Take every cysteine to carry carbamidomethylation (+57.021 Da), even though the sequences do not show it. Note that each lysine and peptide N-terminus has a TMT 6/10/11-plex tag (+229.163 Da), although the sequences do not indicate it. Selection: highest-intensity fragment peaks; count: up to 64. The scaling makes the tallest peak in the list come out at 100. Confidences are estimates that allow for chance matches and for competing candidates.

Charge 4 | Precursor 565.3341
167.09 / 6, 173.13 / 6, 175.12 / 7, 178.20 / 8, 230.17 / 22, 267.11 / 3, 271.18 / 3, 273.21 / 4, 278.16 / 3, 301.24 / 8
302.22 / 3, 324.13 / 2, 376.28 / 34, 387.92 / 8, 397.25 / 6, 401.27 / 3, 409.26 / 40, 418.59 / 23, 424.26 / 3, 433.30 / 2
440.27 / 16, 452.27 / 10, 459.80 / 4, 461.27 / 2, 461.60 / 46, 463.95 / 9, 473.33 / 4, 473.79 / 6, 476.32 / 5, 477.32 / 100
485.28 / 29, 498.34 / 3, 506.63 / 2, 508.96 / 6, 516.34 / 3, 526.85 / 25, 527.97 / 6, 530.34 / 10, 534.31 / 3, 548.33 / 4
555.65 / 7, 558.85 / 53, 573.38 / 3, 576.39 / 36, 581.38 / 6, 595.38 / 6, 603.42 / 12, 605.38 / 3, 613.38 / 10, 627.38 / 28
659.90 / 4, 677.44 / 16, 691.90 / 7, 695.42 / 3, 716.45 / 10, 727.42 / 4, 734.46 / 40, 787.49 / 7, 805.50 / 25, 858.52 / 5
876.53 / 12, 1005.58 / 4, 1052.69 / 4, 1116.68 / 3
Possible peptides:
* KPM[+31.9898]VLGHEAAGTVTK 0.90
Modified residues: dioxidation on M3
Chemical formula: C91[13C]12H175N22[15N]3O28S
Monoisotopic mass: 2257.3073 Da
Precursor error: +0.0 ppm
Bond coverage: 12 of 14
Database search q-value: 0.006
From protein: Sorbitol dehydrogenase (Sord, Q64442)
Observed mass: 2257.307 Da
Residues whose order the peaks leave open: K1-M3
Assignments: {"y2": 477.32, "b6^2+": 558.85, "b8^3+": 461.60, "y5": 734.46, "y3": 576.39, "y1": 376.28, "b9^3+": 485.28, "b7^2+": 627.38, "y6": 805.50, "b7^3+": 418.59, "cleaved tag": 230.17, "y4": 677.44, "y7": 876.53, "b5^2+": 530.34, "y5-18": 716.45, "b8^2+": 691.90, "y6-18": 787.49, "b4^2+": 473.79, "b10^3+": 508.96, "b11^3+": 527.97, "y7-18": 858.52, "y8": 1005.58, "b9^2+": 727.42, "b6": 1116.68, "b3^2+": 424.26, "HE internal": 267.11, "GHE internal": 324.13}

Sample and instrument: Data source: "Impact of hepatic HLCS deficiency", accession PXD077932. The sample analysed here came from Mus musculus. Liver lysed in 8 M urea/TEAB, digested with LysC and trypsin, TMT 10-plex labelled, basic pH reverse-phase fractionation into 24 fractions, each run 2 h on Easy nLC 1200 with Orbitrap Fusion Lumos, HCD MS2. The sample: run type: fraction series; material: liver; genotype: Hlcs floxed; time: 24 h fasted; tmt mix: eGFP-injected control and iCre-injected Hlcs liver knockout; fraction: 3. Digestion enzyme: trypsin. These are HCD spectra acquired on Orbitrap Fusion Lumos.